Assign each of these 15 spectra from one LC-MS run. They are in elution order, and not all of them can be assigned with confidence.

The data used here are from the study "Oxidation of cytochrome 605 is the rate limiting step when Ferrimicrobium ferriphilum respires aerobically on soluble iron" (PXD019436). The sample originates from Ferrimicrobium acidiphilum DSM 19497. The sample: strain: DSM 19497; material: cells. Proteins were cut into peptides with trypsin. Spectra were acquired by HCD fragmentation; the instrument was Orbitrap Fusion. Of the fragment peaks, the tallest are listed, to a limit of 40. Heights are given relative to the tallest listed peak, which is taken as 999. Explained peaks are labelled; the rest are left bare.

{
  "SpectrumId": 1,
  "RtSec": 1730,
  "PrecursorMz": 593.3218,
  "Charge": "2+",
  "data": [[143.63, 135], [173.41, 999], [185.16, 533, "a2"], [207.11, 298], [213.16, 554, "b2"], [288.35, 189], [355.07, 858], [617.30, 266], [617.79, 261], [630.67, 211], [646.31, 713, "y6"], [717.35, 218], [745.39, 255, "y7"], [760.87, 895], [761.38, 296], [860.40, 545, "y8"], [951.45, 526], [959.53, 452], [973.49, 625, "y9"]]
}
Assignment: LVIDVPASDEK (confidence 90%)

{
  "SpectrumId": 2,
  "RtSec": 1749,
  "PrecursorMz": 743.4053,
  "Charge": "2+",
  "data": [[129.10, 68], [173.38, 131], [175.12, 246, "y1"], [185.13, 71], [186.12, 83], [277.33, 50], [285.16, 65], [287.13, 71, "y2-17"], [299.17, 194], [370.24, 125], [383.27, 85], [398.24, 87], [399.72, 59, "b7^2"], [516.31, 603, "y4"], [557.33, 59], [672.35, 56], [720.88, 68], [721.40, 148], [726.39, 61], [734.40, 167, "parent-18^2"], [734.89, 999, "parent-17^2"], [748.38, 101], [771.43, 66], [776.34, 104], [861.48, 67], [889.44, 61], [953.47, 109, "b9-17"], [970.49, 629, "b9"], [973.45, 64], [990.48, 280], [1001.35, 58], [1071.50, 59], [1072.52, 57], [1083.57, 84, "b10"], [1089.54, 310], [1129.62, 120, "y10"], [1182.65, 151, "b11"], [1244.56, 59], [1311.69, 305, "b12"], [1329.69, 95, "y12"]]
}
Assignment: RAQ[Deamidated]INTIGDLVER (confidence 95%)

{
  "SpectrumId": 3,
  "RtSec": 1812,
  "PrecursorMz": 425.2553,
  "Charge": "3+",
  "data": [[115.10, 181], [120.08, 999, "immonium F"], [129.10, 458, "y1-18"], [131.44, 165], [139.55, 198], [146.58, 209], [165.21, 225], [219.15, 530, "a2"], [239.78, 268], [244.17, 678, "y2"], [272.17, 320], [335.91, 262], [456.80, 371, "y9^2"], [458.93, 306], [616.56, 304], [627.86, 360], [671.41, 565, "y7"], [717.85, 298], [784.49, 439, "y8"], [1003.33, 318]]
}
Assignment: FVDKITGGVIPK (confidence 90%)

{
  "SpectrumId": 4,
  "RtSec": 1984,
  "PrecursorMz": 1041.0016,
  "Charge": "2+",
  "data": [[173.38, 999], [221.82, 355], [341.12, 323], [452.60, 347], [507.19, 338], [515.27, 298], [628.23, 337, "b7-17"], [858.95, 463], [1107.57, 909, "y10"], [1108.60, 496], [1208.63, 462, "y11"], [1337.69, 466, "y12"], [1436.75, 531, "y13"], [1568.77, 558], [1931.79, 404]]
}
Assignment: NDGGAVMVETPEGPQPVEVR (confidence 60%)

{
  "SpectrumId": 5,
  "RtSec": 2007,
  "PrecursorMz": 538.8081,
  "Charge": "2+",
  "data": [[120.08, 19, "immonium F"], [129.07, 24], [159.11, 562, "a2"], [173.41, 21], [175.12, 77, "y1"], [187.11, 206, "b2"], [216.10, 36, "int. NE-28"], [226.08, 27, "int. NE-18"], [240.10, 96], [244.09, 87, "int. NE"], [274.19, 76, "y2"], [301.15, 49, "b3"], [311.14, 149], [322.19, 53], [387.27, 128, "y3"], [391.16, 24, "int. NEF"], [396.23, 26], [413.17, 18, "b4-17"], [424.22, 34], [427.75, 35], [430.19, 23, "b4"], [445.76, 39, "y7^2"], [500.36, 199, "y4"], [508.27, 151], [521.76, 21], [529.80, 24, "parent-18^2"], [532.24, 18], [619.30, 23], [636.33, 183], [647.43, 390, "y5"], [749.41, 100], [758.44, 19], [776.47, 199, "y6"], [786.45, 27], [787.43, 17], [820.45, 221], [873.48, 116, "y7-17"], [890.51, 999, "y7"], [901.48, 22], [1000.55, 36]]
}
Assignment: SVNEFLLVR (confidence 99%)

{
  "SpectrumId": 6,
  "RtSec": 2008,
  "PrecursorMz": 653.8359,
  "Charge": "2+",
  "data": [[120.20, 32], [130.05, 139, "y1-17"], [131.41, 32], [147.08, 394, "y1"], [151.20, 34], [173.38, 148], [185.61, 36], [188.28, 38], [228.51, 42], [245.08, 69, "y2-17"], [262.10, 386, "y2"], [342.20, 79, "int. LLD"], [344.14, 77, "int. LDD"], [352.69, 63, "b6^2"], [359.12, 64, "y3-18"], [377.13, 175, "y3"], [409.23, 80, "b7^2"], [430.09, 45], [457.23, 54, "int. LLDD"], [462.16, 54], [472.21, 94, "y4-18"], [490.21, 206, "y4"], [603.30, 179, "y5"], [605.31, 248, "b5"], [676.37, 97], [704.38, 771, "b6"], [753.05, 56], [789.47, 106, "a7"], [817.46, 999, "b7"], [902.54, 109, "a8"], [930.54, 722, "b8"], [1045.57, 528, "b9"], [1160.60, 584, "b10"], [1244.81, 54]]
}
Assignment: RGEYVVLLDDQ (confidence 99%)

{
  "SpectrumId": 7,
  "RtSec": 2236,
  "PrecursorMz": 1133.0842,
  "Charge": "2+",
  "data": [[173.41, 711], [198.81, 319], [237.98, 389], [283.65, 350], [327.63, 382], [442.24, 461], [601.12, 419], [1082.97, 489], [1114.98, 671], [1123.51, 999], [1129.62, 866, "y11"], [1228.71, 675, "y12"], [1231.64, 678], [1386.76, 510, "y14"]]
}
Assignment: STYEVIDASAVGQQGSQ[Deamidated]IILGK (confidence 20%); else STYEVIDASAVGQ[Deamidated]QGSQIILGK (confidence 20%); else STYEVIDASAVGQQ[Deamidated]GSQIILGK (confidence 20%)
These differ only in where the modification sits.

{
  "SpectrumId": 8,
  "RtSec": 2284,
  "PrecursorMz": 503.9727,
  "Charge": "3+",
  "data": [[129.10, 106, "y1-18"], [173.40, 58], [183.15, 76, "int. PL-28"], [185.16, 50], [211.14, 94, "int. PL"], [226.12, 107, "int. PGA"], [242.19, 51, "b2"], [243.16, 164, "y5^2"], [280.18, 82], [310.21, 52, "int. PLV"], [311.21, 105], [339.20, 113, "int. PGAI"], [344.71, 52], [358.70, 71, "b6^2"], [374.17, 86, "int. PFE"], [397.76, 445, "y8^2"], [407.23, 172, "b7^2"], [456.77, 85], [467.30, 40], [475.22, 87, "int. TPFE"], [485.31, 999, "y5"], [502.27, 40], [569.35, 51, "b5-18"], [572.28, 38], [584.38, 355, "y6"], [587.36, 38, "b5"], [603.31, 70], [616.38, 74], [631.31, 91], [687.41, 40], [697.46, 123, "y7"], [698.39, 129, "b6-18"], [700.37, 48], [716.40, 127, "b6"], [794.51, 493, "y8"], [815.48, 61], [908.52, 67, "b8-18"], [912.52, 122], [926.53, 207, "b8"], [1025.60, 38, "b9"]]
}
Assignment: IKTPFEPLVPGAIK (confidence 90%)

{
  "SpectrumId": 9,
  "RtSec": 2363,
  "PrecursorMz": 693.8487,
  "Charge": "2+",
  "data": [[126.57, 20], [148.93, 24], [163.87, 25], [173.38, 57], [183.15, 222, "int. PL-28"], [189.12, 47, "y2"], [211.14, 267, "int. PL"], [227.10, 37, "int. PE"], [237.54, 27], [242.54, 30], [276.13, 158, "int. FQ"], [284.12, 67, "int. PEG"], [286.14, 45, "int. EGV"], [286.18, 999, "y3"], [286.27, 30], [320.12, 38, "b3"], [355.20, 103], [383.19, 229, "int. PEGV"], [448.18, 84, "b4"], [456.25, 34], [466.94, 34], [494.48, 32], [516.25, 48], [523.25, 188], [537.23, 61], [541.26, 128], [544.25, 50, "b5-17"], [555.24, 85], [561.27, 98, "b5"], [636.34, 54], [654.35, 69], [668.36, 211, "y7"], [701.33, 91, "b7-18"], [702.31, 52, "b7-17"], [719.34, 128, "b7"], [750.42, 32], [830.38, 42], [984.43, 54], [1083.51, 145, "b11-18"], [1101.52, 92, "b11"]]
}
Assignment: GDFQIGTPEGVPLG (confidence 90%)

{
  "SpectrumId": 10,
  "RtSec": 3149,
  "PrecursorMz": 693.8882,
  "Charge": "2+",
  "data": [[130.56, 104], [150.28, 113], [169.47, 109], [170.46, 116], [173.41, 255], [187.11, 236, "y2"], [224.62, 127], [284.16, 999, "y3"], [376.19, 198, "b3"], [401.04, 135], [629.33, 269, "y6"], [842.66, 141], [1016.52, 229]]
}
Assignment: FLDLVGITPFPPA (confidence 85%)

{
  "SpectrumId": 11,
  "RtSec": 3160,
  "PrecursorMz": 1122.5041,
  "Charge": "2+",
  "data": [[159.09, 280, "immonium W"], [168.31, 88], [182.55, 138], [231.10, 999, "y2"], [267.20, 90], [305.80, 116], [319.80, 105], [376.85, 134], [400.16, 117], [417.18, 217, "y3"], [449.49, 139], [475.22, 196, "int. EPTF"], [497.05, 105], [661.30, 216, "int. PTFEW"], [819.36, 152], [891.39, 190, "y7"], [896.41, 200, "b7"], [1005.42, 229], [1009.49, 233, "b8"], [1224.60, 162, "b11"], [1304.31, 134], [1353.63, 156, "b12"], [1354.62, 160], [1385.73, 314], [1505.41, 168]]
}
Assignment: VLDYEEFLSGAEPTFEWPD (confidence 90%)

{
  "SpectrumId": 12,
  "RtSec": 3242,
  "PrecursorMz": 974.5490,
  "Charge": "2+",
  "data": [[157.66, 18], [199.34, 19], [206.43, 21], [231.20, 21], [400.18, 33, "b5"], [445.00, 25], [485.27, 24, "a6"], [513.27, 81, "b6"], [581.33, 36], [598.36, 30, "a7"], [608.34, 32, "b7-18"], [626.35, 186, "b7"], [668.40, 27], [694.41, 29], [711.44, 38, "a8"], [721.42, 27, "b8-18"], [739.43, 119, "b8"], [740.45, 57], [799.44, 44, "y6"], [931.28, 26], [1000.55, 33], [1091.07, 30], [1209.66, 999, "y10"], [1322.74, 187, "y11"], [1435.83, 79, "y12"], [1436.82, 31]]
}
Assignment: AGAAELLLPALQ[Deamidated]PVEIWR (confidence 85%)

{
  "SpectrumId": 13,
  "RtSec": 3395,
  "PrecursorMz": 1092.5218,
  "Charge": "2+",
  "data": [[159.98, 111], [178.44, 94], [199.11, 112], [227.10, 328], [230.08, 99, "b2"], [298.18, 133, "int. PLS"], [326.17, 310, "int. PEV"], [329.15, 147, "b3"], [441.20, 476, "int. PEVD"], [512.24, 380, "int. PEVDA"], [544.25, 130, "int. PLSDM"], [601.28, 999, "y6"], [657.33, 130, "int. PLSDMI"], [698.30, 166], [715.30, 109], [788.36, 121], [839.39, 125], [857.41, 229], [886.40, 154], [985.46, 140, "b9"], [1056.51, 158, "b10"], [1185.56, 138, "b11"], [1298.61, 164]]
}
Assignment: NDVPLSDMIAELVGEPEVDAA (confidence 90%)

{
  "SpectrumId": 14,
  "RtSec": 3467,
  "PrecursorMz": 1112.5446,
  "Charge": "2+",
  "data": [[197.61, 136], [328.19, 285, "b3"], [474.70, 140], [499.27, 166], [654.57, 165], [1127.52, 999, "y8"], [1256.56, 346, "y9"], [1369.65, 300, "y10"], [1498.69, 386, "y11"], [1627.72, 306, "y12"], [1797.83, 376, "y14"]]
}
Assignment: LVDVGLEELEPW[Dioxidation]FDDLFR (confidence 35%)

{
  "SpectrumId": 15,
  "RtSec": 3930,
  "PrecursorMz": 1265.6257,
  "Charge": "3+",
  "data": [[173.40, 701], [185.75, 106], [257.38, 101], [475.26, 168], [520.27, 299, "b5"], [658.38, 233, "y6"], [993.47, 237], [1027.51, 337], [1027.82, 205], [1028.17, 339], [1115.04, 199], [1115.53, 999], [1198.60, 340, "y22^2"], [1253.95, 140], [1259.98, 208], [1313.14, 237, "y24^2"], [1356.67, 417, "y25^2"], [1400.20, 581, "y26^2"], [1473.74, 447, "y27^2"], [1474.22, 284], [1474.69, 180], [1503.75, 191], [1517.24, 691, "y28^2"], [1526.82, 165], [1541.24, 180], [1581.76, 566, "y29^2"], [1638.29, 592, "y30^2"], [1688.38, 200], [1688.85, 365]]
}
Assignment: LSGYVLESFSSQTAEVDALRN[Deamidated]GSLDYGYLPLSDVK (confidence 70%)